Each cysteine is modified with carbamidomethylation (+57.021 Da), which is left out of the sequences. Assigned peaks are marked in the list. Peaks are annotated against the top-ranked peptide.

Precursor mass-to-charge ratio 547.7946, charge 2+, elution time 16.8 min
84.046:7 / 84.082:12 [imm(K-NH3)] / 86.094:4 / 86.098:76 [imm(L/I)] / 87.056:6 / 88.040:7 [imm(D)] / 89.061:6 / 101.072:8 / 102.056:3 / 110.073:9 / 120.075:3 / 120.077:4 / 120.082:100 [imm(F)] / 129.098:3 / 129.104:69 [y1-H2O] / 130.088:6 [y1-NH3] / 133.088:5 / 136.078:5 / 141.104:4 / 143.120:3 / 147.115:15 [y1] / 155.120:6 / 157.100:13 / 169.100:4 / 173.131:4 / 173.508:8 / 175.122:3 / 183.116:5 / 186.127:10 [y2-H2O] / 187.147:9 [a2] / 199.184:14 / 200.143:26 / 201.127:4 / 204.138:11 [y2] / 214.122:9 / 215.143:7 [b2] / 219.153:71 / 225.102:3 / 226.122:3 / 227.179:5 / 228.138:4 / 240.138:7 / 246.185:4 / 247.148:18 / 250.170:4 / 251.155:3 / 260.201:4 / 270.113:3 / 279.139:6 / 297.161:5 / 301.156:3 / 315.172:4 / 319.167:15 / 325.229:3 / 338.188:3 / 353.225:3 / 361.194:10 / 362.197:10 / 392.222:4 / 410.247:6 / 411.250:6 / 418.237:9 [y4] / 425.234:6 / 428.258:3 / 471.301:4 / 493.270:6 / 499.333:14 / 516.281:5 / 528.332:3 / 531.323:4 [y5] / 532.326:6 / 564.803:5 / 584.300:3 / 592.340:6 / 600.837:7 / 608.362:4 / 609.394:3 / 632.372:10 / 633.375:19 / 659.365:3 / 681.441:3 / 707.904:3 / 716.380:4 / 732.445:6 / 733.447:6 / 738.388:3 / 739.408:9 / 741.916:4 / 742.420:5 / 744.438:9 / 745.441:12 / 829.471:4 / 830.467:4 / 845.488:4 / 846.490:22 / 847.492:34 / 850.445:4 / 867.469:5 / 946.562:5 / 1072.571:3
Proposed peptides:
#1 TLDSFLDVGK	probable, 90%
#2 TLDSFLVDGK	outside chance, 5%
Mods: none
Share of listed intensity explained: 35%
Protein's organism: Saccharomyces cerevisiae
Measured neutral mass: 1093.575 Da
Residues the ladder does not order: T1-L2, D3-F5, D7-V8

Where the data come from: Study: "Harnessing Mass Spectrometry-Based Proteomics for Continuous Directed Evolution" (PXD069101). Sample origin: Saccharomyces cerevisiae. Recorded for this sample: method: nano C18 LC, Orbitrap Fusion DDA, label-free. The peptides result from digestion with trypsin. Frag. method: HCD.